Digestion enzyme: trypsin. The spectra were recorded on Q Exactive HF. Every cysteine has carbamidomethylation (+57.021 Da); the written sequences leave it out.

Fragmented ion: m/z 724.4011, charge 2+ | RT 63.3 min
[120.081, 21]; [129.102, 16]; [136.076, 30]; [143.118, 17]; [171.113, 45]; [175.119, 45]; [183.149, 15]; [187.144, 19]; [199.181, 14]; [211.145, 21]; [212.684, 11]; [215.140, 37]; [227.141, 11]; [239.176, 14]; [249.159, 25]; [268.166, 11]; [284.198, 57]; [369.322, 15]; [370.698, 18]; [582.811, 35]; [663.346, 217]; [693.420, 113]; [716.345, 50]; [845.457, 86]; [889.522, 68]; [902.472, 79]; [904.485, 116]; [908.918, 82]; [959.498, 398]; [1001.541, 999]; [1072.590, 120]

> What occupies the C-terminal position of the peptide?
Arginine, R.

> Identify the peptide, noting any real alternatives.
AVLYPLQPLYDR
Confidence: confident, 99%

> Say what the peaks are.
175.119 y1, 663.346 y5, 904.485 y7, 1001.541 y8, 582.811 y9^2+, 171.113 b2, 284.198 b3, 143.118 a2, 183.149 internal PL-CO, 211.145 internal PL, 136.076 immonium Y

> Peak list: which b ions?
b2 and b3.